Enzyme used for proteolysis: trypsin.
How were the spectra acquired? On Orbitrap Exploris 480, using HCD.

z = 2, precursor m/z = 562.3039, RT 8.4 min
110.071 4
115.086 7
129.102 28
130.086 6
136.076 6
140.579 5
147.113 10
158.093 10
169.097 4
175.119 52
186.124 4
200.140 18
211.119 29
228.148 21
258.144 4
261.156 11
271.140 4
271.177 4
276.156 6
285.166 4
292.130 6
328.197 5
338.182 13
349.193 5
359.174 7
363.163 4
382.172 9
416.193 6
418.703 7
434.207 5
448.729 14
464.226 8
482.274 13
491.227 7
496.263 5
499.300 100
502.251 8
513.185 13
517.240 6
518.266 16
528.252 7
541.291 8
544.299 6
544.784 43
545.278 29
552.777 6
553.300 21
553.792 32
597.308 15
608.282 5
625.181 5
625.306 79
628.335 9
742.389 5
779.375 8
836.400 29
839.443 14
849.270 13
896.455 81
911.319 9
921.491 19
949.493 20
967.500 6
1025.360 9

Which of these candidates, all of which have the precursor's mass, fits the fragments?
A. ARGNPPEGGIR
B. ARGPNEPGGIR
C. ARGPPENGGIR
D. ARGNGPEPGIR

Pick B, ARGPNEPGGIR.

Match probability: 99%
Assigned peaks:
y1-NH3: 158.093
y1: 175.119
b2-NH3: 211.119
b2: 228.148
y2-NH3: 271.177
b3: 285.166
y3-NH3: 328.197
b9^2: 418.703
y9^2: 448.729
y5-NH3: 482.274
b5: 496.263
y5: 499.300
y10-NH3^2: 518.266
precursor-H2O^2: 553.300
precursor-NH3^2: 553.792
a6: 597.308
b6-NH3: 608.282
b6: 625.306
y6: 628.335
y7: 742.389
b8: 779.375
b9: 836.400
y8: 839.443
y9: 896.455
a10: 921.491
b10: 949.493